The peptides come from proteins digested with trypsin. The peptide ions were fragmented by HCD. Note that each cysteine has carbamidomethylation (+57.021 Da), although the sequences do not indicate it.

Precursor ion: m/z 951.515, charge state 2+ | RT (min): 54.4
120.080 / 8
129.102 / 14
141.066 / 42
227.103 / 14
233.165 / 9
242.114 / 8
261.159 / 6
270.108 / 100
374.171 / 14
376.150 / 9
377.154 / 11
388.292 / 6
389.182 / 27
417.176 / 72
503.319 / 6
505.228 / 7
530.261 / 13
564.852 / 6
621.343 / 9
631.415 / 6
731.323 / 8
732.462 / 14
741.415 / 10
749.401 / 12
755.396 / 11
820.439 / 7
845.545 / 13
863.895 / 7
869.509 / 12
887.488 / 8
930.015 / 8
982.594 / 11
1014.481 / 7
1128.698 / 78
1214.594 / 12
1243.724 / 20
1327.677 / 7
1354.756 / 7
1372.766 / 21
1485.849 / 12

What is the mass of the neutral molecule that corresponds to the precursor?
Using (m/z − 1.00728) × 2, the mass is 1901.015 Da.

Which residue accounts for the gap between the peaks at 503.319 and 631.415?
Peak-to-peak difference 128.096; matches lysine (K), residue mass 128.095.

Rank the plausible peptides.
[Carbamyl]-PEFLEDPSVLTKDKLK
Conf.: 0.99

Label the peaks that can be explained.
120.080  imm F
129.102  y1-H2O
141.066  b1
233.165  int. FL-CO
242.114  a2
261.159  int. FL
270.108  b2
388.292  y3
389.182  a3
417.176  b3
503.319  y4
505.228  int. FLED
530.261  b4
564.852  y10^2+
631.415  y5
732.462  y6
845.545  y7
1128.698  y10
1243.724  y11
1354.756  y12-H2O
1372.766  y12
1485.849  y13